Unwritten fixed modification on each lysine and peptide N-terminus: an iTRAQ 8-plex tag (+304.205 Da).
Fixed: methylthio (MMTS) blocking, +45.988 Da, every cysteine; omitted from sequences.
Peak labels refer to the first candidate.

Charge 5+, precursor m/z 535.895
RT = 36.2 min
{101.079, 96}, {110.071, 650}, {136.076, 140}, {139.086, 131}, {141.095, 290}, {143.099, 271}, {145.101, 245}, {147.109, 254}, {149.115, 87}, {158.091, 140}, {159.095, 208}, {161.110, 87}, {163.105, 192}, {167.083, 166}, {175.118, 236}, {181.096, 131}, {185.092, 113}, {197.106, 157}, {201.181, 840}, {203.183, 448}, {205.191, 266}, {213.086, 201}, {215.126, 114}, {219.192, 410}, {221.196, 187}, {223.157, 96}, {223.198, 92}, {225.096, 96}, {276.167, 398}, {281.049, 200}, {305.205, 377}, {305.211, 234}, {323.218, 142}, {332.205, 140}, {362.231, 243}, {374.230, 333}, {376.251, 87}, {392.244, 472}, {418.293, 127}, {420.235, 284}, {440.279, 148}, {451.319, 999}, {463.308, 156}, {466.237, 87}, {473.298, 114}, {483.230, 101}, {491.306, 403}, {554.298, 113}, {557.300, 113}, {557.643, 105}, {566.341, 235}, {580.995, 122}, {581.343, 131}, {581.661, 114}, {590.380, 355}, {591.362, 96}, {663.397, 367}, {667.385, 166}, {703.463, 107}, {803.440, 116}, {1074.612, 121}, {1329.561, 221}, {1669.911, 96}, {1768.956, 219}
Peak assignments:
451.319,y1
566.341,y2
663.397,y3
332.205,y3++
392.244,b1
491.306,b2
590.380,b3
703.463,b4
1074.612,b7
1669.911,b13
557.300,b13+++
1768.956,b14
473.298,b2-H2O
110.071,immonium H
305.211,intact tag
Best hit: SVVLM[Oxidation]SHLGRPDGVPM[Oxidation]PDK, very strong, 98%
Modifications: oxidation on M5 and oxidation on M16
Formula: C102[13C]14H195N31[15N]2O34S2
Theoretical neutral mass: 2674.4396 Da
Share of listed intensity explained: 33%
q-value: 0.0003
Observed mass: 2674.439 Da
Stretches of unproven order: M5-H7, L8-G13, P15-M16

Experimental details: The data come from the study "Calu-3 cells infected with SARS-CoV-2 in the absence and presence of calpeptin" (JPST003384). The sample originates from Homo sapiens. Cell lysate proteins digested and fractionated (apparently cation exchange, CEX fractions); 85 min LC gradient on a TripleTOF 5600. Sample details: strain: Calu-3; material: cells. The proteins were cleaved with trypsin. The instrument used was TripleTOF 5600.